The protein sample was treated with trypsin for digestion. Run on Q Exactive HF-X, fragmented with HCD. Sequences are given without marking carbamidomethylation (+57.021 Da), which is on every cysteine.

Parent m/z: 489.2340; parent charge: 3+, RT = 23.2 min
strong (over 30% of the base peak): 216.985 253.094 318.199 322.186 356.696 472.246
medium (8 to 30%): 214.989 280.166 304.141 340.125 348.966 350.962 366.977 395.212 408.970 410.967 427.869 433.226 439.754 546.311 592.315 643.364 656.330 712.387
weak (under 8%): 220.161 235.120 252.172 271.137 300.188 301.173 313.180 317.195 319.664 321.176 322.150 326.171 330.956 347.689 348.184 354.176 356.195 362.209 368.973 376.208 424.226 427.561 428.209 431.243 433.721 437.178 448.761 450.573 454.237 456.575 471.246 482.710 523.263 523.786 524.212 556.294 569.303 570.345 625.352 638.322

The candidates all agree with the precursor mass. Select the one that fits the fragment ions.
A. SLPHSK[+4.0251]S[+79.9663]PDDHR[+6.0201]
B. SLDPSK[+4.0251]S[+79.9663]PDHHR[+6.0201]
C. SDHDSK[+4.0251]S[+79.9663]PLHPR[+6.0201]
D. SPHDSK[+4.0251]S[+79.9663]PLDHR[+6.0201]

It is D, SPHDSK[+4.0251]S[+79.9663]PLDHR[+6.0201]. Number of matched b and y ions: 2 for A, 1 for B, 1 for C and 9 for D.

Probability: 0.99
What each peak is: 318.199 is y2; 433.226 is y3; 546.311 is y4; 643.364 is y5; 322.186 is y5(2+); 427.869 is y10(3+); 322.150 is b3; 437.178 is b4; 524.212 is b5; 656.330 is b6; 300.188 is y2-H2O; 301.173 is y2-NH3; 625.352 is y5-H2O; 313.180 is y5-H2O(2+); 712.387 is y6-H3PO4; 356.696 is y6-H3PO4(2+); 523.786 is y9-H3PO4(2+); 592.315 is y10-H3PO4(2+); 304.141 is b3-H2O; 638.322 is b6-H2O; 319.664 is b6-H2O(2+); 456.575 is prec-H3PO4(3+); 220.161 is int(SK[+4.0251]); 235.120 is int(PH); 253.094 is int(HD); 326.171 is int(PLD); 340.125 is int(HDS); 472.246 is int(HDSK[+4.0251]); 569.303 is int(PHDSK[+4.0251])